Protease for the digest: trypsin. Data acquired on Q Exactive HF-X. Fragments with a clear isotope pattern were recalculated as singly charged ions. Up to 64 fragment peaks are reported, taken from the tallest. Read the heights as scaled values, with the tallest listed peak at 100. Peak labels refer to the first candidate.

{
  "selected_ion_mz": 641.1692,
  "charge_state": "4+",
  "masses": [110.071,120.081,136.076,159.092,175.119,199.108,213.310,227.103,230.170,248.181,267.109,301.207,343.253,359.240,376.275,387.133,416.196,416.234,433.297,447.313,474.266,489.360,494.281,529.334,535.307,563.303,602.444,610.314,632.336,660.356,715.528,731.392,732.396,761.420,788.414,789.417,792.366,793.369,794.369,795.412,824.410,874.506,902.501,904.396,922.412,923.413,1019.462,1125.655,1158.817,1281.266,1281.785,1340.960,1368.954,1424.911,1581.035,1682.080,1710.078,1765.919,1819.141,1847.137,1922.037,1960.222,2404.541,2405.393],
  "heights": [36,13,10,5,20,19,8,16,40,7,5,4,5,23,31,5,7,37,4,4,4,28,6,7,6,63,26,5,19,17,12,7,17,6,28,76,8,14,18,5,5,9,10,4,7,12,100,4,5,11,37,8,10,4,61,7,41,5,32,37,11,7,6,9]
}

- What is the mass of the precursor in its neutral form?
  Computed: 2560.648 Da. Method: (m/z − 1.00728) × 4.

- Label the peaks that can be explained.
  376.28 -> y1 +K(+229.16), 489.36 -> y2 +L, 602.44 -> y3 +I, 715.53 -> y4 +L, 343.25 -> b1 +(+229.16)-I, 1158.82 -> b4 +TK(+229.16)K(+229.16), 1368.95 -> b6 +PI, 1581.04 -> b8 +PD, 1710.08 -> b9 +E, 1847.14 -> b10 +H, 1960.22 -> b11 +L, 1340.96 -> a6, 1682.08 -> a9, 1819.14 -> a10, 110.07 -> immonium H, 230.17 -> cleaved tag

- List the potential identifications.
  (+229.16)-ITK(+229.16)K(+229.16)PIPDEHLILK(+229.16)
How sure: high
Alternatives: none

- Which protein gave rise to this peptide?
  Protein transport protein Sec31A (SEC31A, O94979), residues 1107 to 1120.